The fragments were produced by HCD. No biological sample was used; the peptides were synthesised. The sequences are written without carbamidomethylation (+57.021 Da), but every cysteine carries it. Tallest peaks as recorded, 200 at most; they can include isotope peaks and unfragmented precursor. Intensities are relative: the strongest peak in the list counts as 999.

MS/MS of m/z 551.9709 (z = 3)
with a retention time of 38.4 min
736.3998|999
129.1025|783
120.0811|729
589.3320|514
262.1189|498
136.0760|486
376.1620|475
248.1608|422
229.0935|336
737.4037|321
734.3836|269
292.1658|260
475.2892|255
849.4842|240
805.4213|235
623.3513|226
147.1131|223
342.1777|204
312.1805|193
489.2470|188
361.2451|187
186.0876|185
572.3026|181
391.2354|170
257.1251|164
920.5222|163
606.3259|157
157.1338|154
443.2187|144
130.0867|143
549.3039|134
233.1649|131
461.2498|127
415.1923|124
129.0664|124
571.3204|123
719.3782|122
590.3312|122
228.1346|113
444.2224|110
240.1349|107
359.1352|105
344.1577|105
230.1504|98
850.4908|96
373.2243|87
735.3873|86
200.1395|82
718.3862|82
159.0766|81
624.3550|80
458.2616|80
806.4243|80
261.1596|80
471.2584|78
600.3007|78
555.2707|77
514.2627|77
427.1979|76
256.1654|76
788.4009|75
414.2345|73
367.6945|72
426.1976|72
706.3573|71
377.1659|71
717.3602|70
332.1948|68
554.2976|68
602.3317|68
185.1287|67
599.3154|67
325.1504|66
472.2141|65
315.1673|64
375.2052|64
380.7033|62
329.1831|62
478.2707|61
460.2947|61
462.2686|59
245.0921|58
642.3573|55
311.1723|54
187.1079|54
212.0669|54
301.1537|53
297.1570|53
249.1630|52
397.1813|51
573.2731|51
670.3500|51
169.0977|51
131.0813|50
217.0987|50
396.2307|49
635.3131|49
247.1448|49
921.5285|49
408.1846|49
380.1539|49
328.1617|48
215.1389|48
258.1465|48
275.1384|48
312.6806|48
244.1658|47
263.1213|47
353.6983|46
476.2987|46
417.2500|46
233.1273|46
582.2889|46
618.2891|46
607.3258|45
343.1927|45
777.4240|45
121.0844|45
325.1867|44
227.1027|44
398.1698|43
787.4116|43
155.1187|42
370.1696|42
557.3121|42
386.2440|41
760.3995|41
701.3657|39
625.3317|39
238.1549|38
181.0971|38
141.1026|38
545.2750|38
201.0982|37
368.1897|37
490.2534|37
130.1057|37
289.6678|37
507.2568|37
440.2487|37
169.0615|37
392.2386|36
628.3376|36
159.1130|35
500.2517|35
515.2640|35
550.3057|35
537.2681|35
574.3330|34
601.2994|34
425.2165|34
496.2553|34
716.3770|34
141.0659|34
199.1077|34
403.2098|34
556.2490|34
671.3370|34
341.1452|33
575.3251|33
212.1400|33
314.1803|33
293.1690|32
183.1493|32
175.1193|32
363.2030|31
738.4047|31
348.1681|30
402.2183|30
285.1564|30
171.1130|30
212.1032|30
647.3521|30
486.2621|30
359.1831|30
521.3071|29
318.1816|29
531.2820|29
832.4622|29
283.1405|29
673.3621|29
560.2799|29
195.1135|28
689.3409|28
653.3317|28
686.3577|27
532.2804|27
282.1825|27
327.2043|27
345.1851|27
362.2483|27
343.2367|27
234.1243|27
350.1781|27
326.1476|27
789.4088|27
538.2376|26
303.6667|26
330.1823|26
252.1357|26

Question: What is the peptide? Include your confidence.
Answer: YKVSAGQALFNNLTK 99%

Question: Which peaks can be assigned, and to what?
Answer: immonium F = 120.0811; immonium F iso1 = 121.0844; internal AG = 129.0664; y1-18 = 129.1025; y1-17 = 130.0867; y1-18 iso1 = 130.1057; internal SA-28 = 131.0813; immonium Y = 136.0760; internal SA-18 = 141.0659; y1 = 147.1131; internal AL-28 = 157.1338; internal SA = 159.0766; internal VS-28 = 159.1130; internal VS-18 = 169.0977; internal AL = 185.1287; internal GQ = 186.0876; internal VS = 187.1079; internal NL-28 = 200.1395; internal NN-28 = 201.0982; internal LT = 215.1389; internal NL = 228.1346; internal NN = 229.0935; y2-18 = 230.1504; internal LF-28 = 233.1649; internal FN-28 = 234.1243; internal VSA-18 = 240.1349; y2 = 248.1608; y2 iso1 = 249.1630; internal AGQ = 257.1251; internal VSA = 258.1465; internal LF = 261.1596; internal FN = 262.1189; internal FN iso1 = 263.1213; b2-17 = 275.1384; b2 = 292.1658; b2 iso1 = 293.1690; b6^2 = 303.6667; internal NLT-18 = 311.1723; internal VSAG = 315.1673; internal AGQA = 328.1617; internal NLT = 329.1831; internal ALF = 332.1948; internal NNL = 342.1777; y3-18 = 343.2367; internal SAGQ = 344.1577; b7-17^2 = 359.1831; y3 = 361.2451; y3 iso1 = 362.2483; b7^2 = 367.6945; b3-18 = 373.2243; internal LFN = 375.2052; internal FNN = 376.1620; internal FNN iso1 = 377.1659; b3 = 391.2354; b3 iso1 = 392.2386; b8^2 = 403.2098; y4-17 = 458.2616; y4 = 475.2892; b4 = 478.2707; internal LFNN = 489.2470; internal LFNN iso1 = 490.2534; a5 = 521.3071; b5 = 549.3039; b5 iso1 = 550.3057; y5-18 = 571.3204; y5-17 = 572.3026; y5 = 589.3320; y5 iso1 = 590.3312; b6 = 606.3259; b6 iso1 = 607.3258; y13-17^2 = 673.3621; b7-18 = 716.3770; b7-17 = 717.3602; y6-18 = 718.3862; y6-17 = 719.3782; b7 = 734.3836; b7 iso1 = 735.3873; y6 = 736.3998; y6 iso1 = 737.4037; y6 iso2 = 738.4047; a8 = 777.4240; b8-18 = 787.4116; b8-17 = 788.4009; b8-17 iso1 = 789.4088; b8 = 805.4213; b8 iso1 = 806.4243; y7-17 = 832.4622; y7 = 849.4842; y7 iso1 = 850.4908; y8 = 920.5222; y8 iso1 = 921.5285

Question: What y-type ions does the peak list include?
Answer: y1, y2, y3, y4, y5, y6, y7 and y8.

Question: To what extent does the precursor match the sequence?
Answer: The calculated m/z is 551.9701, so the error is +1.4 ppm.

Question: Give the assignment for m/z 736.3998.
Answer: m/z 736.3998 corresponds to y6, i.e. the last 6 residues (FNNLTK), charge 1+.

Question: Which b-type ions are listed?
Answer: b2, b3, b4, b5, b6, b7 and b8.